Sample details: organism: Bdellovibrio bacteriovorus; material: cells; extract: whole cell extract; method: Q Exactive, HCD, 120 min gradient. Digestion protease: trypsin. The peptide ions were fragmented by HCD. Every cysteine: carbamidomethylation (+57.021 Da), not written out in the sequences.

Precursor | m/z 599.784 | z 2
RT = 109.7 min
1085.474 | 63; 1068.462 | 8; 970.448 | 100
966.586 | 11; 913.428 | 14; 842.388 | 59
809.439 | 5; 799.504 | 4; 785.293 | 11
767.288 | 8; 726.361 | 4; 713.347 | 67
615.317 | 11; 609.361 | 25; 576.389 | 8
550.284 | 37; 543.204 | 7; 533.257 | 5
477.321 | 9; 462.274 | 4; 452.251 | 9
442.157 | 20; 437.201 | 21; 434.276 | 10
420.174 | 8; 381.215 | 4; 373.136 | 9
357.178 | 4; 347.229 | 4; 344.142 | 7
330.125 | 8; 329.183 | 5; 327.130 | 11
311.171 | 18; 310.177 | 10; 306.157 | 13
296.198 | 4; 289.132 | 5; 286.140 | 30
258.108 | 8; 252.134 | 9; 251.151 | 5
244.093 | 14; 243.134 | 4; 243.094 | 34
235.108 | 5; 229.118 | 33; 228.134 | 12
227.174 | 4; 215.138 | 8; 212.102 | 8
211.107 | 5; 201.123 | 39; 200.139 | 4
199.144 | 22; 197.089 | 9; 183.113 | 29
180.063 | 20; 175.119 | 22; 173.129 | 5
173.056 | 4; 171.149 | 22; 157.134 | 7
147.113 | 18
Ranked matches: {"LDGAEYLMMR": "very high, 99%"}
Modified residues: none; Monoisotopic mass: 1197.5522 Da; Cleavages seen: 9 of 9; From protein: Co-chaperonin GroES (groES, A0A1Z3NDR4); Position in protein: 80-89; Protein's organism: Bdellovibrio bacteriovorus; Neutral mass: 1197.553 Da; Stretches of unproven order: none
Fragment assignments:
| m/z | ion |
|---|---|
| 970.448 | y8+ |
| 713.347 | y5+ |
| 1085.474 | y9+ |
| 842.388 | y6+ |
| 201.123 | a2+ |
| 550.284 | y4+ |
| 229.118 | b2+ |
| 286.140 | b3+ |
| 175.119 | y1+ |
| 437.201 | y3+ |
| 913.428 | y7+ |
| 244.093 | DGA internal |
| 306.157 | y2+ |
| 373.136 | DGAE internal |
| 420.174 | y3-NH3+ |
| 258.108 | GAE internal |
| 329.183 | a4+ |
| 533.257 | y4-NH3+ |
| 289.132 | y2-NH3+ |
| 211.107 | b2-H2O+ |
| 173.056 | DG internal |
| 357.178 | b4+ |
Further peaks fit a co-eluting peptide: LILHVGPVHPPGPIQEVYAAYK (4+, m/z 600.34): y1+ 147.113, b2+ 227.174, y2+ 310.177, y3+ 381.215, y4+ 452.251, b4+ 477.321, b5+ 576.389, y5+ 615.317, b9+ 966.586